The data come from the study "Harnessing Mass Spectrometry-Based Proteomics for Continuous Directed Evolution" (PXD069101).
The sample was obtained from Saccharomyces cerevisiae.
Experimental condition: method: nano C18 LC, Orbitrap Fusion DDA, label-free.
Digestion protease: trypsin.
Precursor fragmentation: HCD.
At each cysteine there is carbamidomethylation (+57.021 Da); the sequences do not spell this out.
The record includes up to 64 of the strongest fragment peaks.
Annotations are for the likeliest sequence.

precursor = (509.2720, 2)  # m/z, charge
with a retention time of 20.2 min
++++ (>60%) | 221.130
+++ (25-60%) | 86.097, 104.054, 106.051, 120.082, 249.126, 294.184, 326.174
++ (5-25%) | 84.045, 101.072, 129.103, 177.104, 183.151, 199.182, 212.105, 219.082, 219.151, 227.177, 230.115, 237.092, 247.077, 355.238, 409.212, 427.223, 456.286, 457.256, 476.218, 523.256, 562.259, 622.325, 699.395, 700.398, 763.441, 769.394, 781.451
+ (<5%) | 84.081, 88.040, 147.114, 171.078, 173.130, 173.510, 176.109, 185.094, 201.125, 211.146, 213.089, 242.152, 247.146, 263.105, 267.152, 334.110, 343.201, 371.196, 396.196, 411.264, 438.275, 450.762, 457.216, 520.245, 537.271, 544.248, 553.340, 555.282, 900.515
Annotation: 106.051 is y1, 237.092 is y2, 562.259 is y5, 227.177 is b2, 355.238 is b3, 456.286 is b4, 553.340 is b5, 781.451 is b7, 88.040 is y1-H2O, 219.082 is y2-H2O, 334.110 is y3-H2O, 544.248 is y5-H2O, 438.275 is b4-H2O, 763.441 is b7-H2O, 199.182 is a2, 326.174 is internal PID, 343.201 is internal LQT, 427.223 is internal TPID, 457.216 is internal PIDM, 84.045 is Imm-Q-NH3, 86.097 is Imm-L/I, 101.072 is Imm-Q, 104.054 is Imm-M
Top hit: LLQTPIDMS (prob. 0.99)
PTMs: none
Calculated monoisotopic mass: 1016.5212 Da
Precursor error: +8.1 ppm
Share of listed intensity explained: 43%
Measured neutral mass: 1016.529 Da
Order not fixed by the main ion series: I6-D7